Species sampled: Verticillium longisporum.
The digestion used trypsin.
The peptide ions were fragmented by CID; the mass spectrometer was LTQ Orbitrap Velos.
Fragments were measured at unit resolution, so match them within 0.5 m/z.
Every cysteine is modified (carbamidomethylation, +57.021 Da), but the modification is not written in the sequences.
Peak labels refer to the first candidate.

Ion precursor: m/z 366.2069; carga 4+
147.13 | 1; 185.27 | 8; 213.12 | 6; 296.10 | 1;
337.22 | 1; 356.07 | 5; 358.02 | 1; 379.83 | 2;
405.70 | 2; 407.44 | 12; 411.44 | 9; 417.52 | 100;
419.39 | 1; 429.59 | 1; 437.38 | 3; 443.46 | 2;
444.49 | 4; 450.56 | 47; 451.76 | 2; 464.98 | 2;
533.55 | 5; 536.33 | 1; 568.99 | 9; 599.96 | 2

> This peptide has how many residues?
13 residues in total.

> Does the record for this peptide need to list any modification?
No, nothing to report.

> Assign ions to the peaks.
407.44 is y7(2+), 464.98 is y8(2+) +D, 533.55 is y9(2+) +H, 356.07 is y9(3+), 568.99 is y10(2+) +A, 379.83 is y10(3+), 417.52 is y11(3+) +L, 450.56 is y12(3+) +V, 213.12 is b2 +IV, 411.44 is y11-18(3+), 185.27 is a2

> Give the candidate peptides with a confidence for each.
IVLAHDVHETTVK
Match confidence: confident, 99%

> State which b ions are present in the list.
b2.

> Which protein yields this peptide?
Peptidoglycan-N-acetylglucosamine deacetylase like protein (HYQ45_001952, A0A8I3AWS4), residues 197 to 209; the same sequence is also encoded elsewhere (other genes: 3).

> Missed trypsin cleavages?
None present.